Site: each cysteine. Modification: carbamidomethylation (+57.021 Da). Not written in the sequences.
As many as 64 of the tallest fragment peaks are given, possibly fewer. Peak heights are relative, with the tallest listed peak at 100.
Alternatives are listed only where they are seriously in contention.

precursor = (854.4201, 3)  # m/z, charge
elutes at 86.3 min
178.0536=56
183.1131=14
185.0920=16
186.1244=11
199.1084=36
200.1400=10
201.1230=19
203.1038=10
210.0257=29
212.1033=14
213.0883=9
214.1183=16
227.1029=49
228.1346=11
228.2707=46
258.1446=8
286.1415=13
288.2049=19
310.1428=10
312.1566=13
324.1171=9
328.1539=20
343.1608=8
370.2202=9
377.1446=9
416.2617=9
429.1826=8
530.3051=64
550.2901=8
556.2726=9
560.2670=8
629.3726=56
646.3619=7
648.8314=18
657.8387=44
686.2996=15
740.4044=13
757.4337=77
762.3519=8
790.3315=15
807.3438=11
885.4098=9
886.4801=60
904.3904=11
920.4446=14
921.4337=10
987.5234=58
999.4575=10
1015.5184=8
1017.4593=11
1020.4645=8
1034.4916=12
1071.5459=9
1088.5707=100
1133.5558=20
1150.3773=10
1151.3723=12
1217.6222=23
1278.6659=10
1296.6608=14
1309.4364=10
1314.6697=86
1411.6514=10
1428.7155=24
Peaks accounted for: 288.2049: y2 | 416.2617: y3 | 530.3051: y4 | 629.3726: y5 | 757.4337: y6 | 886.4801: y7 | 987.5234: y8 | 1088.5707: y9 | 1217.6222: y10 | 1314.6697: y11 | 657.8387: y11^2 | 1428.7155: y12 | 201.1230: b2 | 807.3438: b7 | 920.4446: b8 | 1034.4916: b9 | 1133.5558: b10 | 740.4044: y6-NH3 | 1071.5459: y9-NH3 | 1296.6608: y11-H2O | 648.8314: y11-H2O^2 | 183.1131: b2-H2O | 312.1566: b3-H2O | 560.2670: b5-H2O | 790.3315: b7-NH3 | 1017.4593: b9-NH3 | 185.0920: int(TT-H2O) | 186.1244: int(NV-CO) | 199.1084: int(PE-CO) | 200.1400: int(NL-CO) | 203.1038: int(TT) | 212.1033: int(NP) | 214.1183: int(NV) | 227.1029: int(PE) | 228.1346: int(NL) | 310.1428: int(PET-H2O) | 328.1539: int(PET) | 343.1608: int(DNL) | 377.1446: int(FDN) | 686.2996: int(PETTEQ)
Call: LSETFDNLNVNPETTEQVNQLR - 99%
PTMs: none | Explained intensity: 76% | Observed mass: 2560.238 Da

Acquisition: The specimen is from Temnothorax nylanderi. Digestion protease: trypsin. MS/MS on Q Exactive HF, fragmentation by HCD.